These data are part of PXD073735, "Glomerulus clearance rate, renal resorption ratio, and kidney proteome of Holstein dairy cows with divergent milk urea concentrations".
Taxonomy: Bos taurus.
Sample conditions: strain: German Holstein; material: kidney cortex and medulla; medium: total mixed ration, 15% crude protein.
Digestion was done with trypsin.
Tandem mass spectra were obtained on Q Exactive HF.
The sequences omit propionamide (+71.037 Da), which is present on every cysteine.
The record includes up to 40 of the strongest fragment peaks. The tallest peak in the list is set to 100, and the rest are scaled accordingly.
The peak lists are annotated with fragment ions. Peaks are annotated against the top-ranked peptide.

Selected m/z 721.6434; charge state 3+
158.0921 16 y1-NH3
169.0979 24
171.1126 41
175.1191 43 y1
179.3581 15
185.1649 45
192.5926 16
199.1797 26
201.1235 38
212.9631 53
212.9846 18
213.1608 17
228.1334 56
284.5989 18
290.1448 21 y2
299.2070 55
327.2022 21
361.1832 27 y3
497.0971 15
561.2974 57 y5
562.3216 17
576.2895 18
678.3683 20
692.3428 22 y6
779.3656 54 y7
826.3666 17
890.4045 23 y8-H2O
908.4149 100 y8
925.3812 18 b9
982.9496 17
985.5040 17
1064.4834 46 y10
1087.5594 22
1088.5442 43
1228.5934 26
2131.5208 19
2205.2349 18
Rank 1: NGSYDIGM[Oxidation]ACGVESMSLADR
How sure: 0.90
Modifications: oxidation on M8; Molecular formula: C86H139N25O34S3; Precursor mass error: +0.2 ppm; Explained intensity: 38%; Bond coverage: 9 of 19; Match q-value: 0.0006; Protein's organism: Bos taurus; Neutral mass: 2161.908 Da; Stretches of unproven order: N1-A9, G11-V12, S16-L17